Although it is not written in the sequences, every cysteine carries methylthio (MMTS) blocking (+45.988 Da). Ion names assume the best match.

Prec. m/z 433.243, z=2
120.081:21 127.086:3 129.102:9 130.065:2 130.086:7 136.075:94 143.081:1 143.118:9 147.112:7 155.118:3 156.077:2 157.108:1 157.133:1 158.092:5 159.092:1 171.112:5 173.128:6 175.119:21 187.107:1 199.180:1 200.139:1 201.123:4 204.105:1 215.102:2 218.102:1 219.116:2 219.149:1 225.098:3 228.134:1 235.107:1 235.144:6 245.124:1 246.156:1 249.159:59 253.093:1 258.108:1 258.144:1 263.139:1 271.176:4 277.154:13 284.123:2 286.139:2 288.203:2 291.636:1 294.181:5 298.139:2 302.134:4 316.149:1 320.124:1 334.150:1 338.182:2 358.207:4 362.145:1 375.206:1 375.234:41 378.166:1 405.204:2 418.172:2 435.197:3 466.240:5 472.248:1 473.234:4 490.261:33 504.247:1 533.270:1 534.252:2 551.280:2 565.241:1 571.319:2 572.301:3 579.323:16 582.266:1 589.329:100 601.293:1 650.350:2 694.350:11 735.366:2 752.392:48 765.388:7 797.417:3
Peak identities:
- y5, 589.329
- Y immonium, 136.075
- a2, 249.159
- y6, 752.392
- y3, 375.234
- y4, 490.261
- y1, 175.119
- b2, 277.154
- int(SL-CO), 173.128
- int(YV-CO), 235.144
- y1-NH3, 158.092
- int(VDS), 302.134
- int(SL), 201.123
- y2-NH3, 271.176
- b4-H2O, 473.234
- y5-NH3, 572.301
- y2, 288.203
- int(VD), 215.102
- int(DSL-H2O), 298.139
- y6-NH3, 735.366
- int(VDS-H2O), 284.123
- y5-H2O, 571.319
- int(YV), 263.139
- y4-H2O, 472.248
- int(VD-CO), 187.107
- y1-H2O, 157.108
- int(YVD), 378.166
- int(DSL), 316.149
Leading candidate: LYVDSLR, confident
Chemical formula: C39H64N10O12; Monoisotopic mass: 864.4705 Da; Share of listed intensity explained: 73%; Bond coverage: 6 of 6; Residues whose order the peaks leave open: none
Probably co-isolated: VADFGLSR, 2+, precursor 432.73. Ions: b2 171.112, b3 286.139, y5 579.323, y6 694.350, y7 765.388

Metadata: Taxonomy: Marchantia polymorpha. Proteolytic enzyme: trypsin. Measured on Orbitrap Exploris 480 (HCD).